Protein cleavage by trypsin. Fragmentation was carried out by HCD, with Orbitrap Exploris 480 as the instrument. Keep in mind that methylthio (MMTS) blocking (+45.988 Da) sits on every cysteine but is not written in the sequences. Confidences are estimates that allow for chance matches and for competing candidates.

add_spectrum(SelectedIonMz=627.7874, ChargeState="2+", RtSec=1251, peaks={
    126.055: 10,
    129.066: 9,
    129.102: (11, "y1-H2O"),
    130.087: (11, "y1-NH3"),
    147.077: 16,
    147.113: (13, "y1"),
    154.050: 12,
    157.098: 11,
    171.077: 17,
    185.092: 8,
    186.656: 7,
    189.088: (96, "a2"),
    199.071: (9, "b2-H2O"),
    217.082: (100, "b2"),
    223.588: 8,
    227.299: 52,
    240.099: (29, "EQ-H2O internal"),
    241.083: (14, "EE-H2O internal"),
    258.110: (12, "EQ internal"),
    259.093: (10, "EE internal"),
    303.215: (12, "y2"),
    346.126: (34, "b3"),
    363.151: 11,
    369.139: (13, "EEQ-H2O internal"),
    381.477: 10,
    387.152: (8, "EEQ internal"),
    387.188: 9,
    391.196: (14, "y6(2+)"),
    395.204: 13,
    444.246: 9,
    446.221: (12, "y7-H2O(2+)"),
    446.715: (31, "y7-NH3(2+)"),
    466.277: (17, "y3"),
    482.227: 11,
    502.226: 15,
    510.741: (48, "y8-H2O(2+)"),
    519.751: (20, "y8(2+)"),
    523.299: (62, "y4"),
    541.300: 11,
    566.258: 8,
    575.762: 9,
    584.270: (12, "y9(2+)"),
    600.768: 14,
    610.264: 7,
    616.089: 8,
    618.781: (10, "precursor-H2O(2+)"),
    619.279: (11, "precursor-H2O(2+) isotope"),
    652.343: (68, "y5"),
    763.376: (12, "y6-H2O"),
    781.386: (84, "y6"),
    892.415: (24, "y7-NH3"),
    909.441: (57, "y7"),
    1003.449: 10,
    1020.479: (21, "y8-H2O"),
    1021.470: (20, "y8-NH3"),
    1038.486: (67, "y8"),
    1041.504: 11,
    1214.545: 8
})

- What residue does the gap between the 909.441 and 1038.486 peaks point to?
  The gap comes to 129.045. The residue that fits is glutamate (E), residue mass 129.043.

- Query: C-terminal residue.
  Lysine (K)

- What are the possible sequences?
  SEEQEEGYRK [fairly confident]

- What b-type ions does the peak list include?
  b2 and b3.

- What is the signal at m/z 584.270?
  At m/z 584.270: y9(2+), corresponding to the last 9 residues (EEQEEGYRK), charge 2+.

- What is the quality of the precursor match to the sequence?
  The error is +6.2 ppm relative to the theoretical m/z of 627.7835.